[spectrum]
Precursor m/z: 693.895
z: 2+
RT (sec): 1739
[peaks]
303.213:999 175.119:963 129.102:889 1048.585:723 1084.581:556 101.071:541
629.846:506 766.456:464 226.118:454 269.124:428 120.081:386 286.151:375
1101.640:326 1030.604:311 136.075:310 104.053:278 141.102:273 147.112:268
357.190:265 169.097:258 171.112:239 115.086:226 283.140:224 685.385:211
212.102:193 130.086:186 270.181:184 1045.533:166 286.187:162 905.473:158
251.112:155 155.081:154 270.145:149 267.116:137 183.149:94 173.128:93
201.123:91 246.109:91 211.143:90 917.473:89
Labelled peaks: y1 +K 147.112, y2 +R 303.213, y9 1030.604, y10 +A 1101.640, b2 +ER 286.151, b3 +A 357.190, b10 1084.581, y1-H2O 129.102, y1-NH3 130.086, y2-NH3 286.187, b2-NH3 269.124, p-NH3^2+ 685.385, immonium F 120.081
Top hit: ERAPAFLALDRK
How sure: good
Alternatives: none
Mods: none | Chemical formula: C62H103N19O17 | Calculated monoisotopic mass: 1385.7779 Da | Cleavages seen: 4 of 11 | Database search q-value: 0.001 | Observed mass: 1385.775 Da | Residues the ladder does not order: E1-R2, P4-D10

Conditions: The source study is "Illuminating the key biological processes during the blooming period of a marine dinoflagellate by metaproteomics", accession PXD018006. Sample organism: Prorocentrum donghaiense. Recorded for this sample: material: cells (field phytoplankton); setting: coastal sea, dinoflagellate bloom area; extract: tryptic peptides, high-pH reversed-phase fraction. Digestion of the proteins employed trypsin. Mass spectrometer: Q Exactive HF. Fragmentation method: HCD.